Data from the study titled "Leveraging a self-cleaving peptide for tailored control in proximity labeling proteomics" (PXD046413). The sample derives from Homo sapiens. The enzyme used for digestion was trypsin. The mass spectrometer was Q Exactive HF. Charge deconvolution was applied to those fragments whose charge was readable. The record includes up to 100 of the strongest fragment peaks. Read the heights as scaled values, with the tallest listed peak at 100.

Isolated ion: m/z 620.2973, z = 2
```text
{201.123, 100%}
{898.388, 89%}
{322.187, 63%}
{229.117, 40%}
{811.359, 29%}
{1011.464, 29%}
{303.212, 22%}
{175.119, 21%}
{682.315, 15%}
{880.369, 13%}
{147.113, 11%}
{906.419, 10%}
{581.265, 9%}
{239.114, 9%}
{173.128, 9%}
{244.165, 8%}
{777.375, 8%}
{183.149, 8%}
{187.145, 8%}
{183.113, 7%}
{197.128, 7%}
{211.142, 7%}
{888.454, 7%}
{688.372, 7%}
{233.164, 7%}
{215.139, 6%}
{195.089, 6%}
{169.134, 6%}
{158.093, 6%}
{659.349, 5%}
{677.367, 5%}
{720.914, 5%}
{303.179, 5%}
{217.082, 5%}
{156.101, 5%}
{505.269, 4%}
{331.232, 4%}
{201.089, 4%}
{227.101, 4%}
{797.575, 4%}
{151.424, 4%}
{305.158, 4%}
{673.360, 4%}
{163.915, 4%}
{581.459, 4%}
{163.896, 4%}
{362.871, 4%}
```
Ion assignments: none made
Hits: no peptide assigned